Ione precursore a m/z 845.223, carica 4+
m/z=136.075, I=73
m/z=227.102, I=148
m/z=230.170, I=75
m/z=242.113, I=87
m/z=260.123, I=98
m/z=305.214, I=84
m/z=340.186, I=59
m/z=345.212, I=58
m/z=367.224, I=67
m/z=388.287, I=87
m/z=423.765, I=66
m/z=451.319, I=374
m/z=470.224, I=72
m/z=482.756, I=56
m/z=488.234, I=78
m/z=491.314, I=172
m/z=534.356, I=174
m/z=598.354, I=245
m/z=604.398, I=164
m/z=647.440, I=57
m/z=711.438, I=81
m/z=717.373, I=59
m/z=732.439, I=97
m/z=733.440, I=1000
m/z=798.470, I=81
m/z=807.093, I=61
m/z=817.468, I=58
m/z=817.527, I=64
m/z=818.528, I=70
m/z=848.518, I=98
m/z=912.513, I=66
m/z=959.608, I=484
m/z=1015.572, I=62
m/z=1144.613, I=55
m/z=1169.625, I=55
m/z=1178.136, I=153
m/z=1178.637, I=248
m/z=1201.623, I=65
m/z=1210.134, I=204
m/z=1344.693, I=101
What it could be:
1. (+304.21)-SVLELIPELNEK(+304.21)EEAYNSLM(+15.99)K(+304.21) (prob. 90%)
Modifications: a TMTpro tag on the N-terminus, a TMTpro tag on K12, oxidation on M20 and a TMTpro tag on K21
Elemental formula: C132[13C]21H252N28[15N]6O47S
Calculated mass: 3376.8621 Da
Matched intensity: 76%
Protein match: Leucine-rich PPR motif-containing protein, mitochondrial (LRPPRC, P42704)
Protein positions: 1306-1326
Organism: Homo sapiens
Measured neutral mass: 3376.863 Da
Order not fixed by the main ion series: S1-V2, P7-Y16
Fragment matches: 136.08 [immonium Y]; 227.10 [internal-PE]; 305.21 [intact tag]; 340.19 [internal-IPE]; 451.32 [y1+]; 491.31 [b2+]; 534.36 [y2-CH4SO+]; 598.35 [y2+]; 604.40 [b3+]; 647.44 [y3-CH4SO+]; 711.44 [y3+]; 733.44 [b4+]; 798.47 [y4+]; 807.09 [y15+++]; 848.52 [y5-CH4SO+]; 912.51 [y5+]; 959.61 [b6+]; 1015.57 [internal-PELNEK(+304.21)]; 1178.14 [y15-CH4SO++]; 1178.64 [y15-CH4SO++ isotope]; 1201.62 [y15-NH3++]; 1210.13 [y15++]

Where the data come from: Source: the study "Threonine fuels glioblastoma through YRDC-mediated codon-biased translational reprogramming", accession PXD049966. Derived from Homo sapiens. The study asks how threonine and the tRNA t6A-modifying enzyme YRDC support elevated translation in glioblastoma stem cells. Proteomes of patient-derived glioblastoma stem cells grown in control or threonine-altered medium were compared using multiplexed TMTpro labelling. Protease for the digest: trypsin. MS2 spectra: HCD, acquired on Orbitrap Fusion Lumos.